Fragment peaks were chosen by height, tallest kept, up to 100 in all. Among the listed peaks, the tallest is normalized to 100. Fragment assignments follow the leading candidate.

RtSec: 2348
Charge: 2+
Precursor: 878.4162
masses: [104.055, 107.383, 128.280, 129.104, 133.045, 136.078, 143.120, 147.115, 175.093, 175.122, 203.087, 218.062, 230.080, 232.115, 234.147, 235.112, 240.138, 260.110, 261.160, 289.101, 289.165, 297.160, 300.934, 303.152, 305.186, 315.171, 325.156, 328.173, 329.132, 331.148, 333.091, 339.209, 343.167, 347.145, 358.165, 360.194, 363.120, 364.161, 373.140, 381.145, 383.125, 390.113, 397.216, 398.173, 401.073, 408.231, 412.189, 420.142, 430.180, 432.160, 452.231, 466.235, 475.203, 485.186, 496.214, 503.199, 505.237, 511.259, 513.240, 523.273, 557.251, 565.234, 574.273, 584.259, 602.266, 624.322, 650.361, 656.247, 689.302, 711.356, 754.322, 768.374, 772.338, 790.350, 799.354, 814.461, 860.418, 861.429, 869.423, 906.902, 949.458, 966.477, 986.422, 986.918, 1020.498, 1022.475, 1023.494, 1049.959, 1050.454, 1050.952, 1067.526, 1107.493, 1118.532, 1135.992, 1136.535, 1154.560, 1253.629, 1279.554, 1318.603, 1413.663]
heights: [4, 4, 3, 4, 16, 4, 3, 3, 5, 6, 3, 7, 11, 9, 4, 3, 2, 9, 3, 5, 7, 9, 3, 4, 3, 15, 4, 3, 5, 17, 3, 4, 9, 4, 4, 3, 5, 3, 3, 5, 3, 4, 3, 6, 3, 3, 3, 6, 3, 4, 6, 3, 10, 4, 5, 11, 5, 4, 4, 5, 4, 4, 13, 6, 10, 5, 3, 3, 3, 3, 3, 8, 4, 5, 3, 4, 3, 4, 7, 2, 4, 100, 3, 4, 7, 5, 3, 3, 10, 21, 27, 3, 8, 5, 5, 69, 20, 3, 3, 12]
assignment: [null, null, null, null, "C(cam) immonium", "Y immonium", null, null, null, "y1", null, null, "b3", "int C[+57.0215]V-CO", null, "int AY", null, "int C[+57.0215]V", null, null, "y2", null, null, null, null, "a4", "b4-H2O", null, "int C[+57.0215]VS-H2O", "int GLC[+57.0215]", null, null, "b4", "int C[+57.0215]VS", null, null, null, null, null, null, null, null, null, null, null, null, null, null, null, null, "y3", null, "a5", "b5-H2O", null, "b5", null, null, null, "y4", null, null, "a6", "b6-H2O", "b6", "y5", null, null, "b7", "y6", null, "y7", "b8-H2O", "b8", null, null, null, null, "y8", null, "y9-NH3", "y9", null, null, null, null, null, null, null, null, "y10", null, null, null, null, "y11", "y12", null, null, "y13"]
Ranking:
- GDGLC[+57.0215]VSTPTGSTAYNR [very strong]
Modified residues: carbamidomethylation on C5; Formula: C71H114N22O28S; Calculated mass: 1754.7894 Da; Precursor error: +16.2 ppm; Share of listed intensity explained: 62%; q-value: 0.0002; Organism: Brochothrix thermosphacta; Measured neutral mass: 1754.818 Da; Order taken from the database: G1-G3

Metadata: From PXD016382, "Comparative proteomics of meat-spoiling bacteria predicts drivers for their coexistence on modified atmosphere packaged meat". Conditions of this sample: material: bacterial cells; medium: meat simulation medium; time: exponential growth phase. Protease: trypsin. The measurements used Q Exactive HF-X as the mass spectrometer and HCD for fragmentation.